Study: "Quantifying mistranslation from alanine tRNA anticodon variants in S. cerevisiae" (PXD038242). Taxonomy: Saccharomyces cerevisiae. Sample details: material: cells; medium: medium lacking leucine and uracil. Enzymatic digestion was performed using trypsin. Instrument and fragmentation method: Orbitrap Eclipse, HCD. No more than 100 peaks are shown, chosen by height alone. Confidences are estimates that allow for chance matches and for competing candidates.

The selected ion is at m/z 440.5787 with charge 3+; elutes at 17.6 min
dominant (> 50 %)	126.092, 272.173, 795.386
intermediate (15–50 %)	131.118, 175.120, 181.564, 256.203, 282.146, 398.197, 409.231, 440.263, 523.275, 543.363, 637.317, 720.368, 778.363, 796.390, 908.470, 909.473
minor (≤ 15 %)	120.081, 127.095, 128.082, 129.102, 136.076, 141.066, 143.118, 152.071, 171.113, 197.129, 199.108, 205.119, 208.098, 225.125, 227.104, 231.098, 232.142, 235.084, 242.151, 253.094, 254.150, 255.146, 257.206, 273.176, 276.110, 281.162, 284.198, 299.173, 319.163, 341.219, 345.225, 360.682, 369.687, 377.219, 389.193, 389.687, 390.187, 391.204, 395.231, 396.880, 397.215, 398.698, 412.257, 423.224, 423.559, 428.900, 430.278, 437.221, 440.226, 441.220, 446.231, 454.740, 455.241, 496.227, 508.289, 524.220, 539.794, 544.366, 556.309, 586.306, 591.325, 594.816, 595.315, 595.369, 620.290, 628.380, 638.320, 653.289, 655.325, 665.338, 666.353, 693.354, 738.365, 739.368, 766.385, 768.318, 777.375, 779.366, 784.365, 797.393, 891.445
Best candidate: LQK(ac)LGTNNHPR
P(correct): 99%
Close rivals: n/a
Molecular formula: C56H94N20O17; Theoretical neutral mass: 1318.7106 Da; Intensity explained: 65%; Bonds covered: 9 of 10; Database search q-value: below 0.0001; Protein: Homoaconitase, mitochondrial (LYS4, P49367); Species: Saccharomyces cerevisiae; Measured neutral mass: 1318.714 Da; Order not shown by the fragments: L1-Q2
Interpreted peaks: 175.120 -> y1, 272.173 -> y2, 409.231 -> y3, 205.119 -> y3^2, 523.275 -> y4, 637.317 -> y5, 319.163 -> y5^2, 738.365 -> y6, 369.687 -> y6^2, 795.386 -> y7, 398.197 -> y7^2, 908.470 -> y8, 454.740 -> y8^2, 539.794 -> y9^2, 242.151 -> b2, 412.257 -> b3, 255.146 -> y2-17, 620.290 -> y5-17, 360.682 -> y6-18^2, 777.375 -> y7-18, 778.363 -> y7-17, 389.193 -> y7-18^2, 389.687 -> y7-17^2, 891.445 -> y8-17, 446.231 -> y8-17^2, 594.816 -> y10-18^2, 225.125 -> b2-17, 395.231 -> b3-17, 171.113 -> int(LG), 256.203 -> int(K(ac)L-28), 284.198 -> int(K(ac)L), 299.173 -> int(QK(ac)), 341.219 -> int(K(ac)LG), 126.092 -> K(ac)-17 immonium, 143.118 -> K(ac) immonium, 127.095 -> K(ac)-17 immonium M+1, 257.206 -> int(K(ac)L-28) M+1, 273.176 -> y2 M+1, 390.187 -> y7-17^2 M+1, 398.698 -> y7^2 M+1, 455.241 -> y8^2 M+1, 595.315 -> y10-18^2 M+1, 638.320 -> y5 M+1, 739.368 -> y6 M+1, 779.366 -> y7-17 M+1, 796.390 -> y7 M+1, 797.393 -> y7 M+2, 909.473 -> y8 M+1